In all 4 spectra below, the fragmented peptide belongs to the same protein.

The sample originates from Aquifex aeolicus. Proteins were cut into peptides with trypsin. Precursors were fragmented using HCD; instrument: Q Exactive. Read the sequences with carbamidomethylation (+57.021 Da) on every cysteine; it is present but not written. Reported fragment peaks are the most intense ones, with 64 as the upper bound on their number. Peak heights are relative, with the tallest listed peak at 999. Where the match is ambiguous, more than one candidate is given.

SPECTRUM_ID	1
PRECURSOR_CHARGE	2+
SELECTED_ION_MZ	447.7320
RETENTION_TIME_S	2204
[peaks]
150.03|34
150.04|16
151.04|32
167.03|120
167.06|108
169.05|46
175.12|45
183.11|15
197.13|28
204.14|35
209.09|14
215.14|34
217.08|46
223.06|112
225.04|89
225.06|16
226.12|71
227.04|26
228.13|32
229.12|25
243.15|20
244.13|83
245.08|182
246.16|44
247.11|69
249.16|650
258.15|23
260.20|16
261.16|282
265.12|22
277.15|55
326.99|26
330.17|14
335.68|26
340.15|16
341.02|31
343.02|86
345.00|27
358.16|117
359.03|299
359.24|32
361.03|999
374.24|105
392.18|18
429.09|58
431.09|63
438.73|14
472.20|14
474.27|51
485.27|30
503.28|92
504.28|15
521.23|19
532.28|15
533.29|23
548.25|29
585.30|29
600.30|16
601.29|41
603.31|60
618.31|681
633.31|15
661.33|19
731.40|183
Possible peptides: {"YIDEINK": 0.99}
Matched peaks:
| m/z | ion |
|---|---|
| 618.31 | y5 |
| 249.16 | a2 |
| 261.16 | y2 |
| 731.40 | y6 |
| 245.08 | int(DE) |
| 358.16 | int(IDE) |
| 374.24 | y3 |
| 503.28 | y4 |
| 244.13 | y2-NH3 |
| 277.15 | b2 |
| 217.08 | int(DE-CO) |
| 601.29 | y5-NH3 |
| 228.13 | int(IN) |
| 485.27 | y4-H2O |
| 229.12 | int(ID) |
| 243.15 | y2-H2O |
| 521.23 | b4 |
| 392.18 | b3 |
| 600.30 | y5-H2O |
| 472.20 | int(DEIN) |

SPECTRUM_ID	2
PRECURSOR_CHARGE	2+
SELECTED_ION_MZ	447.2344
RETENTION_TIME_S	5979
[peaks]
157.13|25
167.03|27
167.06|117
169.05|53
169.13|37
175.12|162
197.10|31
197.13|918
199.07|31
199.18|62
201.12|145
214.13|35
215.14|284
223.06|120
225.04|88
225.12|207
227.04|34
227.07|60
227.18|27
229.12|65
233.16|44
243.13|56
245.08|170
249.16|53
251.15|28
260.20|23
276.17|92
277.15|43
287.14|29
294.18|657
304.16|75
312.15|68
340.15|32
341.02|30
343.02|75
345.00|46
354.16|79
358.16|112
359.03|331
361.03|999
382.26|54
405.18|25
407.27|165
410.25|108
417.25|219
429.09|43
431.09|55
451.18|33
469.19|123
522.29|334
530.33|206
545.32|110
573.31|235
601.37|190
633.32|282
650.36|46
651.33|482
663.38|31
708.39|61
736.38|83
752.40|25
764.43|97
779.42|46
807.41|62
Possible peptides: {"ELEDIFK": 0.99}
Matched peaks:
| m/z | ion |
|---|---|
| 294.18 | y2 |
| 651.33 | y5 |
| 522.29 | y4 |
| 215.14 | a2 |
| 633.32 | y5-H2O |
| 225.12 | b2-H2O |
| 407.27 | y3 |
| 469.19 | b4-H2O |
| 358.16 | int(LED) |
| 276.17 | y2-H2O |
| 354.16 | b3-H2O |
| 243.13 | b2 |
| 277.15 | y2-NH3 |
| 340.15 | int(LED-H2O) |

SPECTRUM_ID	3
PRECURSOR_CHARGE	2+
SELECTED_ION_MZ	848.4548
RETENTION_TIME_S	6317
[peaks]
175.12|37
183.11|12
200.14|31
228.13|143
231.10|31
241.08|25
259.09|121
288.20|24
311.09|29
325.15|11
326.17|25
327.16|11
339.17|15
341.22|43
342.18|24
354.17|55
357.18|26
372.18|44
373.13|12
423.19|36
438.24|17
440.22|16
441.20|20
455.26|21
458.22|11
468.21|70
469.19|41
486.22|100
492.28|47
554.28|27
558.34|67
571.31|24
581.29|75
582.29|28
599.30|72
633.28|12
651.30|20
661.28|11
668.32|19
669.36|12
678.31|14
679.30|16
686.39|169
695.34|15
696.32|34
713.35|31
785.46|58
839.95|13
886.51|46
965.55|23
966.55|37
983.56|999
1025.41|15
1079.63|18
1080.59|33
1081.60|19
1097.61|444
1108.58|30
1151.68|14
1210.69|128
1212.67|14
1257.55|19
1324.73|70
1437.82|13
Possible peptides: {"EELNLNPTVQGNVIR": 0.99}
Matched peaks:
| m/z | ion |
|---|---|
| 983.56 | y9 |
| 1097.61 | y10 |
| 686.39 | y6 |
| 228.13 | int(LN) |
| 1210.69 | y11 |
| 259.09 | b2 |
| 486.22 | b4 |
| 581.29 | b5-H2O |
| 599.30 | b5 |
| 1324.73 | y12 |
| 468.21 | b4-H2O |
| 558.34 | y5 |
| 785.46 | y7 |
| 354.17 | b3-H2O |
| 492.28 | y9^2 |
| 886.51 | y8 |
| 372.18 | b3 |
| 341.22 | int(LNL) |
| 469.19 | b4-NH3 |
| 175.12 | y1 |
| 696.32 | b6-NH3 |
| 1080.59 | y10-NH3 |
| 231.10 | a2 |
| 200.14 | int(LN-CO) |
| 713.35 | b6 |
| 357.18 | int(ELN) |
| 241.08 | b2-H2O |
| 571.31 | a5 |
| 288.20 | y2 |
| 342.18 | int(NLN) |
| 965.55 | y9-H2O |
| 455.26 | int(LNLN) |
| 339.17 | int(ELN-H2O) |
| 695.34 | b6-H2O |
| 1437.82 | y13 |
| 839.95 | parent-NH3^2 |
| 669.36 | y6-NH3 |
| 458.22 | a4 |

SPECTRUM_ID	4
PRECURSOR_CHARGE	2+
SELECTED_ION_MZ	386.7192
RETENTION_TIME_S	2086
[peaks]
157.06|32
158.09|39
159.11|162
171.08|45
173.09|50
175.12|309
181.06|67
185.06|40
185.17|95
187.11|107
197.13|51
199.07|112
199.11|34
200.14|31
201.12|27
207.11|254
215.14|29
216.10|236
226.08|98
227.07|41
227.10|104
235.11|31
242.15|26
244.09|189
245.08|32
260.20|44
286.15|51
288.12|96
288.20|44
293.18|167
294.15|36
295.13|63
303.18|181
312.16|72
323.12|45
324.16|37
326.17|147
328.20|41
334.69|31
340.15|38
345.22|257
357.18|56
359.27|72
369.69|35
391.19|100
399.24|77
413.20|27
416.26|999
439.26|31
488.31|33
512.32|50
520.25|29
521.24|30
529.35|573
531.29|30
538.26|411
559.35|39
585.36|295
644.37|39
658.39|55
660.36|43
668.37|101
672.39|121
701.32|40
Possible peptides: {"NEIAGLR": 0.99}
Matched peaks:
| m/z | ion |
|---|---|
| 416.26 | y4 |
| 529.35 | y5 |
| 175.12 | y1 |
| 345.22 | y3 |
| 216.10 | a2 |
| 244.09 | b2 |
| 226.08 | b2-H2O |
| 399.24 | y4-NH3 |
| 357.18 | b3 |
| 658.39 | y6 |
| 512.32 | y5-NH3 |
| 288.20 | y2 |
| 227.07 | b2-NH3 |
| 328.20 | y3-NH3 |
| 158.09 | y1-NH3 |
| 340.15 | b3-NH3 |
| 242.15 | int(IAG) |
Probably mixed in: VSPEVLK/2 at m/z 386.23, with b2 187.11, y2 260.20, y3 359.27, b4 413.20, y4 488.31, y5 585.36, y6 672.39

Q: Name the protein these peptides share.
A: Ribosome-recycling factor (frr, O66928).

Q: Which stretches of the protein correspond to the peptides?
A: ELEDIFK (4-10), NEIAGLR (25-31), EELNLNPTVQGNVIR (87-101), YIDEINK (166-172).

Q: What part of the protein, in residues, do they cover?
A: 36 of 184 residues; coverage 20%.